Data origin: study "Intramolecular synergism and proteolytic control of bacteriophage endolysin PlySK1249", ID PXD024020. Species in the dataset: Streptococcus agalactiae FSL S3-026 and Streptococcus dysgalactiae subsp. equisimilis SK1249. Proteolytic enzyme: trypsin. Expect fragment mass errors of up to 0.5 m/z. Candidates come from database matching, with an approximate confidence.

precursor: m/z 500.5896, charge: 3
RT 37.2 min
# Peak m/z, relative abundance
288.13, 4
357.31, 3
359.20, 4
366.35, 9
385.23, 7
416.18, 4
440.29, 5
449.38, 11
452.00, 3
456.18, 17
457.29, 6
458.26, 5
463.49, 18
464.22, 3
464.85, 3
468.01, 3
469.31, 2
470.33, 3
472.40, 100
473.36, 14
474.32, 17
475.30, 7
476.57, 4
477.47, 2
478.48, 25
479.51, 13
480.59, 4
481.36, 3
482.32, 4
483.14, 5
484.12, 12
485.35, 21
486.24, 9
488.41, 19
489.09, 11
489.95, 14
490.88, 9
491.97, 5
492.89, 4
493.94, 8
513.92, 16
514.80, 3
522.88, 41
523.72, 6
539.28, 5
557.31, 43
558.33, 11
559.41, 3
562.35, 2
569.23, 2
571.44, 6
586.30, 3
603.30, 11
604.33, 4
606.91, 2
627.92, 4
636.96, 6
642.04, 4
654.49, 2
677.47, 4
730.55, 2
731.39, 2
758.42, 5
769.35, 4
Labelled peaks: y2 (288.13) | y3 (359.20) | y6^2 (366.35) | b8^2 (449.38) | b4 (456.18) | y8^2 (472.40) | y4 (474.32) | y4+i (475.30) | b9^2 or y9-H2O^2 (513.92) | y9^2 (522.88) | b5 (557.31) | b5+i (558.33) | y5 (603.30) | y5+i (604.33) | y6 (731.39) | b7 (769.35)
Top candidate: VKDLTPDQEDAIR (prob. 0.90)
Modifications: none | Formula: C63H106N18O24 | Calculated monoisotopic mass: 1498.7627 Da | Precursor error: -10.5 ppm | From protein: Small ribosomal subunit protein uS13 (rpsM, P66390) | Protein positions: 45-57 | Precursor neutral mass: 1498.747 Da | Order taken from the database: V1-L4, P6-D7, I12-R13